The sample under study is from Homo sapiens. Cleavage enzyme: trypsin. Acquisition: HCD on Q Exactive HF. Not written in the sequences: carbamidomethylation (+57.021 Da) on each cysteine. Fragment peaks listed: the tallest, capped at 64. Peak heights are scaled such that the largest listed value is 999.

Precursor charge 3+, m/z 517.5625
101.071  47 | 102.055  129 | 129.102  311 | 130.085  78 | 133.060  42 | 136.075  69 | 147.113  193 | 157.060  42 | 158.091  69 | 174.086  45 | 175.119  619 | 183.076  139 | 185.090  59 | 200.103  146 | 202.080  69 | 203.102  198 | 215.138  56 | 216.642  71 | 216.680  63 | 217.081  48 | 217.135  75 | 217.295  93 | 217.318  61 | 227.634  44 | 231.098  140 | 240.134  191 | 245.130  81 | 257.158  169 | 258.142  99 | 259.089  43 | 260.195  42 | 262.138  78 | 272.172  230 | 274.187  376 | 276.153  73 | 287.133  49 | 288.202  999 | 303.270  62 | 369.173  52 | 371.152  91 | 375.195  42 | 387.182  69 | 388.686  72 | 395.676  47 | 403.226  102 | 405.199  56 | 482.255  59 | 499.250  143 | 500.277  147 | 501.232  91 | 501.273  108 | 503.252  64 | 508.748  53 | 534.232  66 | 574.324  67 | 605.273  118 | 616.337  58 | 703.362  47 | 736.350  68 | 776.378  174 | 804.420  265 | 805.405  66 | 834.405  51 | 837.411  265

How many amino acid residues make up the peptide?
A total of 13 residues.

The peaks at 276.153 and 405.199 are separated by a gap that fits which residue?
The step is 129.046; glutamate (E) has residue mass 129.043 and matches it.

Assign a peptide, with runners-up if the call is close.
EKEISDDEAEEEK (prob. 99%)

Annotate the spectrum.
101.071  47 ? | 102.055  129 a1+ | 129.102  311 y1-H2O+ | 130.085  78 y1-NH3+ | 133.060  42 ? | 136.075  69 ? | 147.113  193 y1+ | 157.060  42 ? | 158.091  69 ? | 174.086  45 ? | 175.119  619 ? | 183.076  139 ? | 185.090  59 b3-H2O++ | 200.103  146 ? | 202.080  69 ? | 203.102  198 y3++ | 215.138  56 ? | 216.642  71 ? | 216.680  63 ? | 217.081  48 ? | 217.135  75 ? | 217.295  93 ? | 217.318  61 ? | 227.634  44 ? | 231.098  140 ? | 240.134  191 b2-H2O+ | 245.130  81 ? | 257.158  169 ? | 258.142  99 b2+ | 259.089  43 ? | 260.195  42 ? | 262.138  78 ? | 272.172  230 ? | 274.187  376 ? | 276.153  73 y2+ | 287.133  49 ? | 288.202  999 ? | 303.270  62 ? | 369.173  52 b3-H2O+ | 371.152  91 ? | 375.195  42 ? | 387.182  69 b3+ | 388.686  72 ? | 395.676  47 ? | 403.226  102 ? | 405.199  56 y3+ | 482.255  59 b4-H2O+ | 499.250  143 ? | 500.277  147 b4+ | 501.232  91 ? | 501.273  108 ? | 503.252  64 ? | 508.748  53 ? | 534.232  66 y4+ | 574.324  67 ? | 605.273  118 y5+ | 616.337  58 ? | 703.362  47 ? | 736.350  68 ? | 776.378  174 ? | 804.420  265 ? | 805.405  66 ? | 834.405  51 ? | 837.411  265 ?

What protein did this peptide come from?
Heat shock protein HSP 90-beta (HSP90AB1, P08238), residues 222 to 234.